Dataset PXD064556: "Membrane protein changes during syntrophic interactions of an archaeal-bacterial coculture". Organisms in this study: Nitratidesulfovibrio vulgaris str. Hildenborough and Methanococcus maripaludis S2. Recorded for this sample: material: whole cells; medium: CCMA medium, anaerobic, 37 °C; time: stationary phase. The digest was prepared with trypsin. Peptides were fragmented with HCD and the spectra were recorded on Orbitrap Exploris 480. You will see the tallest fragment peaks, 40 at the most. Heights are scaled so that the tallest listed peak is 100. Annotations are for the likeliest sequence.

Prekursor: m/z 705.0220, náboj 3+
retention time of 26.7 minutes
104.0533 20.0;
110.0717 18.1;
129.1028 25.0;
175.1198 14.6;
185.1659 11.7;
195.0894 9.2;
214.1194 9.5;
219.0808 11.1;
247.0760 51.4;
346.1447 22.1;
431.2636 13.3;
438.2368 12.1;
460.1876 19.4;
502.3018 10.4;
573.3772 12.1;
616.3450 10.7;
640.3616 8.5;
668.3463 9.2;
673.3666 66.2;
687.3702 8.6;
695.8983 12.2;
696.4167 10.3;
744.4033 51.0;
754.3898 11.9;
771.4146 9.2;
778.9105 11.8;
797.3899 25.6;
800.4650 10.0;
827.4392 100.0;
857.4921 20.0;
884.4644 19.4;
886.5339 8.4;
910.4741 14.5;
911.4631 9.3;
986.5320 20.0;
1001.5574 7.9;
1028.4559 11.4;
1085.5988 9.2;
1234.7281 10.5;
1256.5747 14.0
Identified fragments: 431.26 -> y4+ | 502.30 -> y5+ +A | 616.35 -> y6+ +N | 673.37 -> y7+ +G | 744.40 -> y8+ +A | 857.49 -> y9+ +L | 986.53 -> y10+ +E | 1085.60 -> y11+ +V | 778.91 -> y15++ | 827.44 -> y16++ +P | 884.46 -> y17++ +N | 247.08 -> b2+ +MD | 346.14 -> b3+ +V | 460.19 -> b4+ +N | 1028.46 -> b9+ | 1256.57 -> b11+ +VE | 129.10 -> y1-H2O+ | 219.08 -> a2+ | 214.12 -> int. VN | 438.24 -> int. PPDK | 668.35 -> int. PPDKMV | 104.05 -> Imm-M
Candidate sequences: {"MDVNPPDKMVELAGNAGQVK": "99%"}
Modifications: none
Formula: C89H149N25O30S2
Precursor mass error: +4.6 ppm
Cleavages seen: 12 of 19
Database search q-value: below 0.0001
From protein: Formate transporter (fdhC, Q6LXP8)
Protein positions: 1-20
Organism: Methanococcus maripaludis
Precursor neutral mass: 2112.044 Da
Order not shown by the fragments: M1-D2, P6-M9, G17-K20